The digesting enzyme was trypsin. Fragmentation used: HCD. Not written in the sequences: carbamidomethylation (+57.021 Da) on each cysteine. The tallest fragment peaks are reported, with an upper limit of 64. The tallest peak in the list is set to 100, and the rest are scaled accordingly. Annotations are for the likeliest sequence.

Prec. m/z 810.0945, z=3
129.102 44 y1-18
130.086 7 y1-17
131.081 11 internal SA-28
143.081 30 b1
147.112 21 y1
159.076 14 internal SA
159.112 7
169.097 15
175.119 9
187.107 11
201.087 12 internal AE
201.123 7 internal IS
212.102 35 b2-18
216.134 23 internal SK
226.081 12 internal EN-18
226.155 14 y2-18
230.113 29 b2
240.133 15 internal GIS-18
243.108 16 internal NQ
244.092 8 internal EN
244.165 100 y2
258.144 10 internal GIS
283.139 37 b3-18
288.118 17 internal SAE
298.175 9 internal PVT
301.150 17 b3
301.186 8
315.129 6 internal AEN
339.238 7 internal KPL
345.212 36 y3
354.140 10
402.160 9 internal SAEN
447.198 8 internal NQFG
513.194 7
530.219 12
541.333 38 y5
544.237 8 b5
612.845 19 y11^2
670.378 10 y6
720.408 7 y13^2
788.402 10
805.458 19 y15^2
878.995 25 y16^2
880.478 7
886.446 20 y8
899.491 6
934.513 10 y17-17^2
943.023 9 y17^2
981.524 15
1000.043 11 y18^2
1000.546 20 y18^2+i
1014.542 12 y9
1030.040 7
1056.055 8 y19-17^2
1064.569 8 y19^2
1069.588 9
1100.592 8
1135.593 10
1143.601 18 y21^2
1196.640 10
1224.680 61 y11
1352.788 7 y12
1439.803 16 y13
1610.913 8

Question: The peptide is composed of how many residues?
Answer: 22 residues long.

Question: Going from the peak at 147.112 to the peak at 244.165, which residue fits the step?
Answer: A difference of 97.053 is observed; it matches proline (P), residue mass 97.053.

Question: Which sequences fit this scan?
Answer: (carb)-VSAENQFGISKPLKSEEPVTPK, secure

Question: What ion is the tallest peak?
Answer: The ion observed at m/z 244.165 is y2. It represents the last 2 residues (PK), charge 1+.